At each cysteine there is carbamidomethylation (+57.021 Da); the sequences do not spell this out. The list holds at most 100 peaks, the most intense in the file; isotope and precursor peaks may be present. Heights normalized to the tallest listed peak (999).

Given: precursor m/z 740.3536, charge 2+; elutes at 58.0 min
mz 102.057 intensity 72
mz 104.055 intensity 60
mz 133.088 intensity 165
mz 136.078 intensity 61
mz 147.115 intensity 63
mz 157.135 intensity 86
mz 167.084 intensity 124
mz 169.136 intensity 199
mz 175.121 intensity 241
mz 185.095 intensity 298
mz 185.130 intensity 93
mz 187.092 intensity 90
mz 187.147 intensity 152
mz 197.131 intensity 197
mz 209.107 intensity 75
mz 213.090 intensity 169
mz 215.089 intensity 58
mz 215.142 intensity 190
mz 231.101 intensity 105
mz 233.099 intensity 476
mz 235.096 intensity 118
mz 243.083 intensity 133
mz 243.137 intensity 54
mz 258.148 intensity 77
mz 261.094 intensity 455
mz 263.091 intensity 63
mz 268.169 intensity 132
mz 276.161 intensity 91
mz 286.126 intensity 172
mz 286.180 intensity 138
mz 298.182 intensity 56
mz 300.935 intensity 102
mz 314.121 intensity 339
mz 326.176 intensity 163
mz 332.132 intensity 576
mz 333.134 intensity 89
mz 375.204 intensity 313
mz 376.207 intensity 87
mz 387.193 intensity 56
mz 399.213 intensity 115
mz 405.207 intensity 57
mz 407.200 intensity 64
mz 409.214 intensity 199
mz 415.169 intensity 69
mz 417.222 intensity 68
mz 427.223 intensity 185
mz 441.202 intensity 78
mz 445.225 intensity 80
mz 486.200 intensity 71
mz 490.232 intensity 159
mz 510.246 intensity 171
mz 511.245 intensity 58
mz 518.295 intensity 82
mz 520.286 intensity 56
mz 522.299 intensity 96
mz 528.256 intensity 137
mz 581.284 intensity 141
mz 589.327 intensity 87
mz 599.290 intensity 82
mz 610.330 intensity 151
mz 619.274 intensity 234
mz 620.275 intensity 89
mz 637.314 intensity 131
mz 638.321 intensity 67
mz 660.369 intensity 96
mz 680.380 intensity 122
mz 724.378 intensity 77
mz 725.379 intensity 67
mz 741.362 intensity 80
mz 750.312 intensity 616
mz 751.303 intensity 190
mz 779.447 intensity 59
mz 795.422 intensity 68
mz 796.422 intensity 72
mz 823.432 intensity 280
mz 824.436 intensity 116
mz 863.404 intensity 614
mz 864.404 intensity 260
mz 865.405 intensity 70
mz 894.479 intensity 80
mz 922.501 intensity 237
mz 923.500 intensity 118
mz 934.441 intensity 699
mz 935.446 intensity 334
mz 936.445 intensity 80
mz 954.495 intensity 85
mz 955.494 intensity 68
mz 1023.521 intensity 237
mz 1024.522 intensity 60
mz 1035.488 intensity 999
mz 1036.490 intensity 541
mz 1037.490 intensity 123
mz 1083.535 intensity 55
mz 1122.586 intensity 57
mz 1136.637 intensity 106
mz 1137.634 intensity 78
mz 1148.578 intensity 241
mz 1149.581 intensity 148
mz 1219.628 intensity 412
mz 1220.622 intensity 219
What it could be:
* EMALTALMEDAER: high, 99%
Modified residues: none
Monoisotopic mass: 1478.6745 Da
Matched intensity: 56%
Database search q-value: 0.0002
Source protein: DUF1507 domain-containing protein (CKN69_11195, A0A2R8A1F9)
Protein positions: 8-20
Observed mass: 1478.693 Da
Peak labels:
mz,ion
102.057,a1
104.055,immonium M
157.135,AL-CO internal
175.121,y1
185.130,AL internal
187.147,LT-CO internal
197.131,LT-H2O internal
215.142,LT internal
233.099,a2
243.083,b2-H2O
261.094,b2
268.169,ALT-H2O internal
286.180,ALT internal
314.121,b3-H2O
332.132,b3
333.134,b3 M+1
375.204,y3
376.207,y3 M+1
417.222,MALT internal
490.232,y4
528.256,b5-H2O
599.290,b6-H2O
619.274,y5
620.275,y5 M+1
750.312,y6
863.404,y7
864.404,y7 M+1
865.405,y7 M+2
934.441,y8
935.446,y8 M+1
936.445,y8 M+2
1035.488,y9
1036.490,y9 M+1
1037.490,y9 M+2
1148.578,y10
1149.581,y10 M+1
Likely interfering peptide: AHASNVGIASNLESAAGFLMEK (3+), giving y1 147.115, b2 209.107, y2 276.161, y3 407.200, y4 520.286, b7 637.314, y6 724.378, y7 795.422

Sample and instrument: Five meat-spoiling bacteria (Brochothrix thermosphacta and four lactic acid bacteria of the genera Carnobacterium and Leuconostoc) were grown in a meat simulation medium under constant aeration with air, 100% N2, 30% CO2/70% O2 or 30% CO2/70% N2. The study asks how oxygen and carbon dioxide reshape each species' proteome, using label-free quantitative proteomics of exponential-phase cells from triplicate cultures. The sample: material: bacterial cells; medium: meat simulation medium; time: exponential growth phase. Digestion protease: trypsin. MS instrument: Q Exactive HF-X | fragmentation: HCD.